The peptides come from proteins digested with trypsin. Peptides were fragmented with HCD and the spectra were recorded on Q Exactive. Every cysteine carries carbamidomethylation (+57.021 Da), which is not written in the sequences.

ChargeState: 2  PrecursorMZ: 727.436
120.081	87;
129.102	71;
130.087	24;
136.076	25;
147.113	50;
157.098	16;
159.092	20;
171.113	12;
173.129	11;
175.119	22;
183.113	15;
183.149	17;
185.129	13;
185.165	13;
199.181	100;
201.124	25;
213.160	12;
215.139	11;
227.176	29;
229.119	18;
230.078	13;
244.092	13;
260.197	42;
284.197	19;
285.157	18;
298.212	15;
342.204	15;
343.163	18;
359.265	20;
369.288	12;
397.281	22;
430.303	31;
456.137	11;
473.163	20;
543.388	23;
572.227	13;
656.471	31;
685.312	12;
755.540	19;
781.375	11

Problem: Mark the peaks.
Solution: 199.181 -> a2 | 129.102 -> y1-H2O | 147.113 -> y1 | 260.197 -> y2 | 430.303 -> y4 | 656.471 -> y6 | 227.176 -> b2 | 201.124 -> internal LD-CO | 130.087 -> y1-NH3 | 543.388 -> y5 | 397.281 -> internal VLLA | 359.265 -> y3 | 473.163 -> internal DNNE | 284.197 -> internal LAV | 755.540 -> y7 | 343.163 -> internal LDN | 229.119 -> internal LD | 298.212 -> internal LLA | 342.204 -> b3 | 185.165 -> internal VL-CO | 230.078 -> internal DN | 185.129 -> internal LA | 244.092 -> internal NE | 213.160 -> internal VL | 171.113 -> internal AV | 781.375 -> b7-NH3

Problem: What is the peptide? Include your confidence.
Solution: ILDNNEVLLAVLK (almost certain, 99%)

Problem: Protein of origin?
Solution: Cyclic nucleotide-binding protein (TDE_0067, Q73RM1), residues 228 to 240.

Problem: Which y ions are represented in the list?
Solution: y1, y2, y3, y4, y5, y6 and y7.

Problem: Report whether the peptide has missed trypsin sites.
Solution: The peptide contains none.